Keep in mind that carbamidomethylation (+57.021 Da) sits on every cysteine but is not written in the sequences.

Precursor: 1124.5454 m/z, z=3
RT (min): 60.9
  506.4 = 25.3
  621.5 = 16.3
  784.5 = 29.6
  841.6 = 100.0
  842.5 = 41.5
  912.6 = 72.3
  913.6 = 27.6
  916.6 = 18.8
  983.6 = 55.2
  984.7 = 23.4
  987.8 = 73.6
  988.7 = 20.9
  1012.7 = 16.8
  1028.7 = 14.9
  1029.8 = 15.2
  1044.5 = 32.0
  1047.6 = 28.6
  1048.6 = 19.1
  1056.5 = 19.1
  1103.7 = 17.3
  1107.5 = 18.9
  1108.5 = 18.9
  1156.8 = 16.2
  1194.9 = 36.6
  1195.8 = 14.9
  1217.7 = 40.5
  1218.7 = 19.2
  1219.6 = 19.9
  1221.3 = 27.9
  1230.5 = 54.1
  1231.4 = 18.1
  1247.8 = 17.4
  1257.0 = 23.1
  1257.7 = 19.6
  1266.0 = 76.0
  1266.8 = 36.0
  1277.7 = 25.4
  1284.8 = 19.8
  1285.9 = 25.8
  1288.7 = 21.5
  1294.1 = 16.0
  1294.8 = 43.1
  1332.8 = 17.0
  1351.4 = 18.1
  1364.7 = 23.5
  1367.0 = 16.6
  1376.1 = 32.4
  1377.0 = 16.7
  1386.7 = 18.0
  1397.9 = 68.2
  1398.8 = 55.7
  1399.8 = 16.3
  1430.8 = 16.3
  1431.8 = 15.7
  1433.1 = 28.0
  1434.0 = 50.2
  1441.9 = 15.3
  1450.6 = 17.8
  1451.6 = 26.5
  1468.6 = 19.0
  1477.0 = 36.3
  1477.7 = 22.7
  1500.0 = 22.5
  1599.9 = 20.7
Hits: no peptide assigned
Neutral mass: 3370.614 Da

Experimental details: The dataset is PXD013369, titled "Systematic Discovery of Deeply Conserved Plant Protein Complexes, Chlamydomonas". Source species: Chlamydomonas reinhardtii. The sample: run type: fraction series; material: whole cells; fraction: 50. The peptides result from digestion with trypsin. MS/MS fragmentation: CID. Fragment m/z values are accurate only to about 0.5.